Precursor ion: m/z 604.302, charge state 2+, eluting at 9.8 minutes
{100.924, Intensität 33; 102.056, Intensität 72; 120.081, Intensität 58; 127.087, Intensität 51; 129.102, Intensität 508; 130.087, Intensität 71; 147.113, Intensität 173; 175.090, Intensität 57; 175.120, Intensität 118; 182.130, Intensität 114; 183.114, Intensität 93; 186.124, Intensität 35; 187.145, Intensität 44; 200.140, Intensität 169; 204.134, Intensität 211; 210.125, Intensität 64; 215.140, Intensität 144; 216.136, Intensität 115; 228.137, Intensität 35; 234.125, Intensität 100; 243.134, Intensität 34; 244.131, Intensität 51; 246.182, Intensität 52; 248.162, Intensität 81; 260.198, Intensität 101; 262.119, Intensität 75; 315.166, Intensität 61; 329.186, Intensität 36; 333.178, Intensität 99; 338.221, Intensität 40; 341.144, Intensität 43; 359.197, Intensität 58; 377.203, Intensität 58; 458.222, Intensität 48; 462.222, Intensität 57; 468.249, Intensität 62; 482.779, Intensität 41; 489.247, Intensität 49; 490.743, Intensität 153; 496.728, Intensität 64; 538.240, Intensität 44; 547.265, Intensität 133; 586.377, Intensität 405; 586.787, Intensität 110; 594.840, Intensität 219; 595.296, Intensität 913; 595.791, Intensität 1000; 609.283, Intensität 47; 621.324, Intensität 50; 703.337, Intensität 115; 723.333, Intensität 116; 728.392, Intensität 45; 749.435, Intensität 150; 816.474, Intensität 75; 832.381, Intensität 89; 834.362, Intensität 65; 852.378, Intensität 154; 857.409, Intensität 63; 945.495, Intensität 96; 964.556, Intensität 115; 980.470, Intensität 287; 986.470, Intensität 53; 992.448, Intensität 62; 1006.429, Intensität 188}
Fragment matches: 102.056 = imm(E), 120.081 = imm(F), 129.102 = y1-H2O, 130.087 = y1-NH3, 147.113 = y1, 186.124 = y2-H2O, 200.140 = a2, 204.134 = y2, 210.125 = b2-H2O, 228.137 = b2, 234.125 = internal NF-CO, 262.119 = internal NF, 315.166 = y3-H2O, 333.178 = y3, 338.221 = b3-H2O, 462.222 = y4, 468.249 = b4-NH3, 490.743 = y8++, 595.296 = prec-H2O++, 595.791 = prec-NH3++, 609.283 = y5, 723.333 = y6, 834.362 = y7-H2O, 852.378 = y7, 857.409 = b7-H2O, 980.470 = y8, 986.470 = b8-H2O
Best candidate: QVKENFEEGK
Assignment confidence: firm
Molecular formula: C52H82N14O19; Backbone bonds with an ion: 8 of 9; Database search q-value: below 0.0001; Protein: Lysine--tRNA ligase (lysS, F0RBA9); Protein positions: 38-47; Species: Cellulophaga lytica; Observed mass: 1206.589 Da

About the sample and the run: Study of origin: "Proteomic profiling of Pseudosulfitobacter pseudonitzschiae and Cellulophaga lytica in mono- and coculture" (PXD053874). Species listed for the study: Cellulophaga lytica and Pseudosulfitobacter pseudonitzschiae. Sample details: material: cells from agar colonies; medium: RMAR agar (1.2% agar). Cleaved with trypsin. How were the spectra acquired? On Orbitrap Exploris 480, using HCD.